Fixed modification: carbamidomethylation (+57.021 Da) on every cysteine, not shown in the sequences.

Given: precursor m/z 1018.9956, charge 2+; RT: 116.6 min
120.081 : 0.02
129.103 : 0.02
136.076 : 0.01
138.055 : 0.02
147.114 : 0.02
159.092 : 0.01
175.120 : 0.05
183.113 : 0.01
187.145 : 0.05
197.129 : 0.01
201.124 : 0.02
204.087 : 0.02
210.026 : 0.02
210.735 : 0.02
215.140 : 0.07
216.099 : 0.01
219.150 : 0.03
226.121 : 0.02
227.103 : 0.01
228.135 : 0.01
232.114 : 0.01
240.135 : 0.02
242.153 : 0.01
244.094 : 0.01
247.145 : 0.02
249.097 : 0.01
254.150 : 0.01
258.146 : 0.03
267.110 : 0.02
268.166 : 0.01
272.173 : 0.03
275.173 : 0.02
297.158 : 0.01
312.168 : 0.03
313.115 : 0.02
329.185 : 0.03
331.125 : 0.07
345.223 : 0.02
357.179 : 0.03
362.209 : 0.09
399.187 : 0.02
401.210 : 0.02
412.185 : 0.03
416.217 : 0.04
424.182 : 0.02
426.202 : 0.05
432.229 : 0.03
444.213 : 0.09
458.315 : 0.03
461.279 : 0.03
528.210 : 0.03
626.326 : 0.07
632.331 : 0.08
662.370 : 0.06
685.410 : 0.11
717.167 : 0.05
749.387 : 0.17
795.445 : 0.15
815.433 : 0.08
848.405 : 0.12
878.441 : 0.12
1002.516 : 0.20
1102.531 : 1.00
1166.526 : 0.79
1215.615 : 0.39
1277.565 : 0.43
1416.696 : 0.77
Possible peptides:
1. ISGADINSICQESGM(ox)LAVR (confidence 99%)
Modified residues: oxidation on M15 | Chemical formula: C82H141N25O31S2 | Calculated monoisotopic mass: 2035.9667 Da | Error: +4.9 ppm | Intensity explained: 64% | Cleavages seen: 11 of 18 | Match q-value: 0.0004 | Protein: 26S proteasome regulatory subunit 6B (PSMC4, P43686) | Position in protein: 370-388 | Neutral mass: 2035.977 Da | Order taken from the database: I1-S2, I6-I9, C10-Q11, G14-M15, A17-V18
Interpreted peaks: y1 175.120 | y3 345.223 | y4 458.315 | y6 662.370 | y7 749.387 | y8 878.441 | y10 1166.526 | b2 201.124 | b3 258.146 | b4 329.185 | b5 444.213 | y10-CH4SO 1102.531 | y11-CH4SO 1215.615 | y13-CH4SO 1416.696 | b2-H2O 183.113 | b3-H2O 240.135 | b5-H2O 426.202 | a5 416.217 | internal-SGA 216.099 | internal-GAD 244.094 | internal-SGAD 331.125 | internal-GADI 357.179

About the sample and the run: The study covers Homo sapiens and Toxoplasma gondii RH. Conditions of this sample: strain: RH AP2XII-1 mAID / AP2XI-2 mAID; material: infected human foreskin fibroblast cells; genotype: AP2XII-1 and AP2XI-2 conditional double knockdown (auxin-inducible degron); treatment: indole-3-acetic acid (AP2 depletion); time: 48 h; medium: DMEM with 10% fetal bovine serum. Proteins were subjected to digestion with trypsin. For these measurements the instrument was Q Exactive HF.